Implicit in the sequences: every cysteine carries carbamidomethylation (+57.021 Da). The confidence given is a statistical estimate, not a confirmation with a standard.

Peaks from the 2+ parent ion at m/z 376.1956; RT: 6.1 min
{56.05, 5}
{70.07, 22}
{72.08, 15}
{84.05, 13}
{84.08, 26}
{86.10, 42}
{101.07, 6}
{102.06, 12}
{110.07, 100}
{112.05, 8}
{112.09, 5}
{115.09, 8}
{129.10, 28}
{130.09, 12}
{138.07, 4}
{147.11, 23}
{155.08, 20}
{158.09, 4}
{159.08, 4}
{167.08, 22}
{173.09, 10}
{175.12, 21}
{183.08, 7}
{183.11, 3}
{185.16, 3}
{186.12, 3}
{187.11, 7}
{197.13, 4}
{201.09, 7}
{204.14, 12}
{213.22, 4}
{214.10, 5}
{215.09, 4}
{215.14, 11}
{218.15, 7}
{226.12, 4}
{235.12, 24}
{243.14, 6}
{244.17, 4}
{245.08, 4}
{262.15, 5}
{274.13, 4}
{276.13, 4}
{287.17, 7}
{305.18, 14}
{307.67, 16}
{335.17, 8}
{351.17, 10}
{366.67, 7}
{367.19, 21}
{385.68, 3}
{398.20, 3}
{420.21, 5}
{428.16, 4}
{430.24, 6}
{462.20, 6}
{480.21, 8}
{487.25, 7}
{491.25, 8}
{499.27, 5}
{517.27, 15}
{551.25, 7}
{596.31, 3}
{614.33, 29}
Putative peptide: HPSSPAR (prob. 95%)
Explained intensity: 37% | Backbone bonds with an ion: 4 of 6 | From protein: Targeting protein for Xklp2 (TPX2, Q9ULW0) | Species: Homo sapiens | Observed mass: 750.377 Da | Order not shown by the fragments: S4-A6
Identified fragments:
110.07: immonium H
614.33: y6
235.12: b2
70.07: immonium P
175.12: y1
367.19: p-H2O^2+
307.67: y6^2+
517.27: y5
430.24: y4
112.09: immonium R-NH3
499.27: y5-H2O
158.09: y1-NH3
596.31: y6-H2O

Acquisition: The sample was sourced from Homo sapiens. Experimental condition: time: 1 h; method: label-free. Proteolytic enzyme: trypsin. Fragmentation | HCD.